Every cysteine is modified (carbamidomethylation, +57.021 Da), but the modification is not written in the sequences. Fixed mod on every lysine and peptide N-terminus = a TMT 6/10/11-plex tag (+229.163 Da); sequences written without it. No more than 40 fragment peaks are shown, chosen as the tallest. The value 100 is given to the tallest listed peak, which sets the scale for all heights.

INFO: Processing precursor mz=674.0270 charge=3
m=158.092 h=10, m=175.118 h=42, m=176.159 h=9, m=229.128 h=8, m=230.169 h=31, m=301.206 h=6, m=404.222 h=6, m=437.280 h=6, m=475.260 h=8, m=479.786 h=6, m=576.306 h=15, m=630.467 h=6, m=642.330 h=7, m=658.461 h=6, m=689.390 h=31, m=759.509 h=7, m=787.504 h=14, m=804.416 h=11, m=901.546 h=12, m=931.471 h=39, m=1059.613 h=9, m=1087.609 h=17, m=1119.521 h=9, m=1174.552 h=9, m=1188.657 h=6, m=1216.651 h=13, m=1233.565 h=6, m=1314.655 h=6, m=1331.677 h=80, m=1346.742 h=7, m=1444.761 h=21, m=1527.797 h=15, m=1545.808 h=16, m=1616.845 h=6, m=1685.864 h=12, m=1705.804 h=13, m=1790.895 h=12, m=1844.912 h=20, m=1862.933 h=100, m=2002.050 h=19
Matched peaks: 175.118: y1 +R, 404.222: y4 +SAA, 475.260: y5 +A, 576.306: y6 +T, 689.390: y7 +I, 804.416: y8 +D, 1119.521: y11 +GEE, 1233.565: y12 +N, 301.206: b1 +A, 658.461: b2 +K, 787.504: b3 +E, 901.546: b4 +N, 479.786: b5^2+ +G, 1087.609: b6 +E, 1216.651: b7 +E, 1331.677: b8 +D, 1444.761: b9 +I, 1545.808: b10 +T, 1616.845: b11 +A, 158.092: y1-17, 229.128: y2-17, 1314.655: b8-17, 1527.797: b10-18, 1685.864: b12-18, 630.467: a2, 759.509: a3, 1059.613: a6, 1188.657: a7, 230.169: whole tag
Proposed peptides:
1. AKENGEEDITASAAR [high, 99%]
Chemical formula: C78[13C]8H144N22[15N]2O31; Calculated monoisotopic mass: 2019.0638 Da; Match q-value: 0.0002; Source protein: Spectrin beta chain (NEMVEDRAFT_v1g165235, A7S1C0); Position in protein: 2123-2137; Protein's organism: Nematostella vectensis; Measured neutral mass: 2019.059 Da

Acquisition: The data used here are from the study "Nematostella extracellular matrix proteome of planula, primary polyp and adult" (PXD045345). The specimen is from Nematostella vectensis. Recorded for this sample: material: decellularized mesoglea (extracellular matrix). Protease for the digest: trypsin. Instrument of acquisition: Q Exactive.